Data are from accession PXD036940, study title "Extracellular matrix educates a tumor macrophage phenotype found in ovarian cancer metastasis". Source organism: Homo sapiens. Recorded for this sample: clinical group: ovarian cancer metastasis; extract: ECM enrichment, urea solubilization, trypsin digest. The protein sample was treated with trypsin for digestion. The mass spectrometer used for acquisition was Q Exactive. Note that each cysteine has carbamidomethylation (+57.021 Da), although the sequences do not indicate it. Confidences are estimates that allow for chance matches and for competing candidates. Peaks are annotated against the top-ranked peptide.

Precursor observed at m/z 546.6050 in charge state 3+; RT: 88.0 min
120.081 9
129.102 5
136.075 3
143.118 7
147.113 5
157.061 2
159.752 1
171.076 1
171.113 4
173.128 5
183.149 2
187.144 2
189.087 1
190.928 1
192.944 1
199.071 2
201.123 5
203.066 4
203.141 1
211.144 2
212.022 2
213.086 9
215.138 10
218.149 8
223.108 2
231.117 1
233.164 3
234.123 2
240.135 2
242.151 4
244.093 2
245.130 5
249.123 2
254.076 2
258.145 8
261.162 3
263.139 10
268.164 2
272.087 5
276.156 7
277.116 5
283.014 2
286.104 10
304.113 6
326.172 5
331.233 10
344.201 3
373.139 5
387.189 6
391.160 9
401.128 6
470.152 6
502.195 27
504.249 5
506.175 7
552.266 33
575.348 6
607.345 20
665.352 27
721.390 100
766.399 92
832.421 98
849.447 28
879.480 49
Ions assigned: 147.113 -> y1 +K, 218.149 -> y2 +A, 331.233 -> y3 +I, 607.345 -> y5 +FE, 721.390 -> y6 +N, 849.447 -> y7 +Q, 203.066 -> b2 +DS, 506.175 -> b5 +SES, 129.102 -> y1-H2O, 201.123 -> y2-NH3, 832.421 -> y7-NH3, 272.087 -> b3-H2O, 401.128 -> b4-H2O, 143.118 -> internal-IG-CO, 171.113 -> internal-IG, 240.135 -> internal-SIG-H2O, 242.151 -> internal-LQ, 249.123 -> internal-FE-CO, 258.145 -> internal-SIG, 277.116 -> internal-FE, 286.104 -> internal-SSE-H2O, 304.113 -> internal-SSE, 387.189 -> internal-ESIG, 391.160 -> internal-NFE, 120.081 -> F immonium
Proposed peptides:
  DSSESIGLQNFEIAK 99%
PTMs: none; Molecular formula: C70H112N18O27; Monoisotopic mass: 1636.7944 Da; Precursor mass error: -0.8 ppm; Matched intensity: 52%; Bonds covered: 8 of 14; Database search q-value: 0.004; Protein: Collagen alpha-1(VI) chain (COL6A1, P12109); Species: Homo sapiens; Order taken from the database: D1-S2, S3-S5, I6-L8, F11-E12